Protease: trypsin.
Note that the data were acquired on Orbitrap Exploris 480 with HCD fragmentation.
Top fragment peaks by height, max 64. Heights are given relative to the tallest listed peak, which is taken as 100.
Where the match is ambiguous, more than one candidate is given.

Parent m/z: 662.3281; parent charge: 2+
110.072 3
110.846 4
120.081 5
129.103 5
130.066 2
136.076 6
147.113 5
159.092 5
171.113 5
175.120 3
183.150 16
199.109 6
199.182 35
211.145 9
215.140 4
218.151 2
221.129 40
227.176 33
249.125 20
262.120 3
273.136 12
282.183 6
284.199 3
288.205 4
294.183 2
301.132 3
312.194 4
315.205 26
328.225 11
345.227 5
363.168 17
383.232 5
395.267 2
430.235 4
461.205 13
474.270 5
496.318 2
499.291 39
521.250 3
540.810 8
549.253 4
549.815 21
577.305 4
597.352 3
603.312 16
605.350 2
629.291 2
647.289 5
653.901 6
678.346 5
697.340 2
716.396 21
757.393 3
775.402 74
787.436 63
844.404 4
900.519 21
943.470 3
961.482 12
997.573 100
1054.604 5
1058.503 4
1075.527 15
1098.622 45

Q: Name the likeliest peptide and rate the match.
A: TFNWPTFDPAK, probability 0.99

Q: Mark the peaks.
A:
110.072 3 ?
110.846 4 ?
120.081 5 imm(F)
129.103 5 y1-18
130.066 2 ?
136.076 6 ?
147.113 5 y1
159.092 5 imm(W)
171.113 5 ?
175.120 3 ?
183.150 16 ?
199.109 6 ?
199.182 35 ?
211.145 9 ?
215.140 4 ?
218.151 2 y2
221.129 40 a2
227.176 33 ?
249.125 20 b2
262.120 3 ?
273.136 12 ?
282.183 6 ?
284.199 3 ?
288.205 4 ?
294.183 2 ?
301.132 3 ?
312.194 4 ?
315.205 26 y3
328.225 11 ?
345.227 5 ?
363.168 17 b3
383.232 5 ?
395.267 2 ?
430.235 4 y4
461.205 13 PTFD internal
474.270 5 ?
496.318 2 ?
499.291 39 ?
521.250 3 ?
540.810 8 ?
549.253 4 b4
549.815 21 ?
577.305 4 y5
597.352 3 ?
603.312 16 ?
605.350 2 ?
629.291 2 ?
647.289 5 ?
653.901 6 ?
678.346 5 y6
697.340 2 ?
716.396 21 ?
757.393 3 y7-18
775.402 74 y7
787.436 63 ?
844.404 4 ?
900.519 21 ?
943.470 3 y8-18
961.482 12 y8
997.573 100 ?
1054.604 5 ?
1058.503 4 y9-17
1075.527 15 y9
1098.622 45 ?
Likely also present: LITPIAIEEGLR, charge 2, m/z 662.90; its peaks: y1 175.120, b2 227.176, y2 288.205, b3 328.225, y3 345.227, y4 474.270, y5 603.312, y6 716.396, y7 787.436, y8 900.519, y9 997.573, y10 1098.622